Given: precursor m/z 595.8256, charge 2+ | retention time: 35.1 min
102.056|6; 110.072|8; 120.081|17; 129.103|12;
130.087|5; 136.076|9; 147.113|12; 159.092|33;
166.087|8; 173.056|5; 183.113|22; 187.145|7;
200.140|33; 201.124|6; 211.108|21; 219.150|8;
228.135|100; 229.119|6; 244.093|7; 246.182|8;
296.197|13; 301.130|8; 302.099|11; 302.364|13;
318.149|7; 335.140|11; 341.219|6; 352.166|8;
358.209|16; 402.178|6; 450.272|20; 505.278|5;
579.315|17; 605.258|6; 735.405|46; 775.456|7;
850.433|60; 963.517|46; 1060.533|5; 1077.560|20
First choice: INIDGVEGFVK (prob. 0.99)
Formula: C54H87N13O17
Mass error: +2.0 ppm
Backbone bonds with an ion: 8 of 10
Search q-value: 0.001
Ion assignments: 147.113 is y1, 246.182 is y2, 450.272 is y4, 579.315 is y5, 735.405 is y7, 850.433 is y8, 963.517 is y9, 1077.560 is y10, 228.135 is b2, 341.219 is b3, 129.103 is y1-H2O, 130.087 is y1-NH3, 1060.533 is y10-NH3, 211.108 is b2-NH3, 200.140 is a2, 173.056 is int. DG, 201.124 is int. ID-CO, 229.119 is int. ID, 102.056 is Imm-E, 120.081 is Imm-F

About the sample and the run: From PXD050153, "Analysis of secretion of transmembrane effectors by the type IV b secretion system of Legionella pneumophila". Sampled organism(s): Legionella pneumophila. Protein digestion was performed with trypsin. The measurements used Q Exactive as the mass spectrometer and HCD for fragmentation.